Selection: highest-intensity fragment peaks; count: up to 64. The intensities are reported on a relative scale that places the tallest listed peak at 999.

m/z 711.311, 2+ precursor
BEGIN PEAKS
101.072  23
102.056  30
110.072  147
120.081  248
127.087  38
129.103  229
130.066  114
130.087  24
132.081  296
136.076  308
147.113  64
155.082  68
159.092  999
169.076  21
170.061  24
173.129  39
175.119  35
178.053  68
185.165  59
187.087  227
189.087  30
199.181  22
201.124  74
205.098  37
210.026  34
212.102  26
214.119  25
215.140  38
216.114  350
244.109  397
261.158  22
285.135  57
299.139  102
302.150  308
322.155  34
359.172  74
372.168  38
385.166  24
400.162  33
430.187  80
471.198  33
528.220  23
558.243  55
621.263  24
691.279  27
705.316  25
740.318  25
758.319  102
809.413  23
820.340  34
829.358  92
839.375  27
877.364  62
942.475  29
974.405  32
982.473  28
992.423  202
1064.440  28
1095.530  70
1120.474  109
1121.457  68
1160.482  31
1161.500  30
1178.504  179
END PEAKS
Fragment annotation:
mz,ion
205.098,y1+
302.150,y2+
359.172,y3+
621.263,y5+
758.319,y6+
829.358,y7+
992.423,y8+
1178.504,y9+
244.109,b2+
430.187,b3+
1120.474,b9+
187.087,y1-H2O+
740.318,y6-H2O+
974.405,y8-H2O+
1160.482,y9-H2O+
216.114,a2+
127.087,int(GP-CO)
155.082,int(GP)
285.135,int(HF)
372.168,int(YAH)
400.162,int(HFD)
471.198,int(AHFD)
558.243,int(WYAH)
110.072,immonium H
120.081,immonium F
136.076,immonium Y
159.092,immonium W
Hits:
1. GWWYAHFDGPW (firm)
PTMs: none
Intensity explained: 69%
From protein: Unconventional myosin-VI (MYO6, Q9UM54)
Residues: 1200-1210
Observed mass: 1420.607 Da
Order taken from the database: G1-W2, F7-D8

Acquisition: The sample originates from Homo sapiens. Fragmentation used: HCD.